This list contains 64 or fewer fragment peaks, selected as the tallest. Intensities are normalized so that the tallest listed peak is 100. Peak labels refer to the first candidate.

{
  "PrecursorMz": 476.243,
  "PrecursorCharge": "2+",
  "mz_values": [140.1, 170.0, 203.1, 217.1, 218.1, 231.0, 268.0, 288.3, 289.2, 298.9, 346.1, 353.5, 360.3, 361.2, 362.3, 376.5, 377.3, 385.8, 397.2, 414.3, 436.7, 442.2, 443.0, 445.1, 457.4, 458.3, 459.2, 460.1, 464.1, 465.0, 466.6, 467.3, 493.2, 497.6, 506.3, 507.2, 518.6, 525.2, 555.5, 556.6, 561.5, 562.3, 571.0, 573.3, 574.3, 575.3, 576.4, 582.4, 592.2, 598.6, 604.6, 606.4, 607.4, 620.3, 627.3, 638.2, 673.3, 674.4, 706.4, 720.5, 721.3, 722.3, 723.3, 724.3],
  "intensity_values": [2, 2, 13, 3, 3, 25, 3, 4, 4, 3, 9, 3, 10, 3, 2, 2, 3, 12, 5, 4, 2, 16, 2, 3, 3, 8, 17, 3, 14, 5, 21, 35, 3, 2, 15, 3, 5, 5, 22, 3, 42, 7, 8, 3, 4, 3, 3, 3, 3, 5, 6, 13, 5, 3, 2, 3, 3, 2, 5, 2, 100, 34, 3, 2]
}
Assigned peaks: y2 = 218.1, y3 = 289.2, y4 = 360.3, y5 = 459.2, y6 = 606.4, y7 = 721.3, b2 = 231.0, b3 = 346.1, b4 = 493.2, b5 = 592.2, y5-NH3 = 442.2, a2 = 203.1, precursor-H2O++ = 467.3, y5 13C = 460.1, y6 13C = 607.4, y7 13C = 722.3
Call: TEDFVAAAK
P(correct): 99%
Modified residues: none; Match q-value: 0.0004; Measured neutral mass: 950.471 Da; Residues whose order the peaks leave open: T1-E2, A8-K9

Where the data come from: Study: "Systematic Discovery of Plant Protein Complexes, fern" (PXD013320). Source species: Ceratopteris richardii. The digest was prepared with trypsin. Instrument = Orbitrap Fusion. The fragment scans are low resolution (about ±0.5 m/z).